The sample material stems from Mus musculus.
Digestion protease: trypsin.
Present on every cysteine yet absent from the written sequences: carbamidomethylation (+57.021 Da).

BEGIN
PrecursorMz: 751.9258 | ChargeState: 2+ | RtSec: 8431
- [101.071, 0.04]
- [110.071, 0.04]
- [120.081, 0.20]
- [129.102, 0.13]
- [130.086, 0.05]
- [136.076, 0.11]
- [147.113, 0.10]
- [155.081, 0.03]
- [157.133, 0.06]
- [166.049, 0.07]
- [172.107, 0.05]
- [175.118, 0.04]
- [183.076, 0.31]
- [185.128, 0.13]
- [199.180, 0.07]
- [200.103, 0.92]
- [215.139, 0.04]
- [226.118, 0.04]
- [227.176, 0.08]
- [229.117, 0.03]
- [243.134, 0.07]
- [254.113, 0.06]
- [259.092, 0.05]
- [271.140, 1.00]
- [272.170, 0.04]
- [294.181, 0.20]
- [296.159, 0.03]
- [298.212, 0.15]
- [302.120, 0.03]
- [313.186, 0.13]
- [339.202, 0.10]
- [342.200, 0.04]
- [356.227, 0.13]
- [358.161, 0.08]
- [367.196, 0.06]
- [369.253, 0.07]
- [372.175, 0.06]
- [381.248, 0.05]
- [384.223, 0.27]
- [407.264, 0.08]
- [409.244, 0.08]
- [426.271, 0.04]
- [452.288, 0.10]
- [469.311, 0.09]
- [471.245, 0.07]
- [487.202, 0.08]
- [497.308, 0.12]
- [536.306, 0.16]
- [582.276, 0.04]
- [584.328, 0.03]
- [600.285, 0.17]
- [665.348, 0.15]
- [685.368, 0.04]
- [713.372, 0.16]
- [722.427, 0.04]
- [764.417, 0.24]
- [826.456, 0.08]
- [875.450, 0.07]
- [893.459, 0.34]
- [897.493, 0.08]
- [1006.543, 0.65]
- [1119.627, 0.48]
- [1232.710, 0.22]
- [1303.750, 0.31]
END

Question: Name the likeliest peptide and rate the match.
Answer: AQALLLEVEEIFK [99%]

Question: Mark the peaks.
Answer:
m/z 147.113: y1
m/z 294.181: y2
m/z 407.264: y3
m/z 536.306: y4
m/z 665.348: y5
m/z 764.417: y6
m/z 893.459: y7
m/z 1006.543: y8
m/z 1119.627: y9
m/z 1232.710: y10
m/z 1303.750: y11
m/z 200.103: b2
m/z 271.140: b3
m/z 384.223: b4
m/z 497.308: b5
m/z 129.102: y1-H2O
m/z 130.086: y1-NH3
m/z 875.450: y7-H2O
m/z 183.076: b2-NH3
m/z 254.113: b3-NH3
m/z 367.196: b4-NH3
m/z 172.107: a2
m/z 356.227: a4
m/z 469.311: a5
m/z 157.133: int(AL-CO)
m/z 185.128: int(AL)
m/z 199.180: int(LL-CO)
m/z 215.139: int(LE-CO)
m/z 227.176: int(LL)
m/z 229.117: int(EV)
m/z 243.134: int(LE)
m/z 259.092: int(EE)
m/z 298.212: int(ALL)
m/z 313.186: int(QAL)
m/z 342.200: int(LEV)
m/z 358.161: int(EVE)
m/z 372.175: int(EEI)
m/z 426.271: int(QALL)
m/z 471.245: int(LEVE)
m/z 487.202: int(EVEE)
m/z 101.071: imm(Q)
m/z 120.081: imm(F)

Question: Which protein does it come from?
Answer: Ectonucleoside triphosphate diphosphohydrolase 5 (Entpd5, Q9WUZ9), residues 140 to 152.